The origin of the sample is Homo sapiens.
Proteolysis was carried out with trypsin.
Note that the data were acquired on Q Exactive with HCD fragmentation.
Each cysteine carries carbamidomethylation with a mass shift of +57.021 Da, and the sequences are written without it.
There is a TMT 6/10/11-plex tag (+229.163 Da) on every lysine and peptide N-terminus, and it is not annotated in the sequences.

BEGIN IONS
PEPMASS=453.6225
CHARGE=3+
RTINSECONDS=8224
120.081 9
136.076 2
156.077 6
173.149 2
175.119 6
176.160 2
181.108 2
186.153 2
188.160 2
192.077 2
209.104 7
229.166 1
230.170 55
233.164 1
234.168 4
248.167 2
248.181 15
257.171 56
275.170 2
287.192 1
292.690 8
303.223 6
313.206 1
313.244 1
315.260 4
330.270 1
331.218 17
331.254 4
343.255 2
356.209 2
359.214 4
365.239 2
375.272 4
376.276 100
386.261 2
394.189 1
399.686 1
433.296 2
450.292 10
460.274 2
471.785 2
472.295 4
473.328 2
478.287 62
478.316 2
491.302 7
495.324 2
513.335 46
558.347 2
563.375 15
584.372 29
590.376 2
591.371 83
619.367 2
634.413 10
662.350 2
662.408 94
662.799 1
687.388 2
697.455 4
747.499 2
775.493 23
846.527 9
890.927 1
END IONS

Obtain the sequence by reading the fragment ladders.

The precursor ion (m/z 453.6225, charge 3+) has a neutral mass of 1357.846 Da.

From the C-terminus, the y series, with water plus one proton (19.018) as its origin:
y1 376.276: +357.258 = K(+229.16)
y2 513.335: +137.059 = H
y3 584.372: +71.037 = A
y4 697.455: +113.083 = L/I
Spacing between the final y ion and MH+: 661.40 = a gap, not read here

The b ladder begins at 1.007 (a proton) and is read from the N-terminus:
b1 331.218: +330.211 = T with the terminal +229.16
b2 478.287: +147.069 = F
b3 591.371: +113.084 = L/I
b4 662.408: +71.037 = A
b5 775.493: +113.085 = L/I
b6 846.527: +71.034 = A
The last b ion falls 494.32 short of MH+ minus water, which corresponds to possibly H + K(+229.16) (order not shown)

TFLALAHK is the matched peptide, and its calculated mass is 1357.849 Da. Caveat: nothing in these steps tells L from I.

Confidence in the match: 99%
What each peak is:
376.276  y1
513.335  y2
257.171  y2++
584.372  y3
292.690  y3++
697.455  y4
331.218  b1
478.287  b2
591.371  b3
662.408  b4
775.493  b5
846.527  b6
495.324  y2-H2O
460.274  b2-H2O
303.223  a1
450.292  a2
563.375  a3
634.413  a4
747.499  a5
181.108  AH-CO internal
209.104  AH internal
120.081  immonium F
230.170  intact tag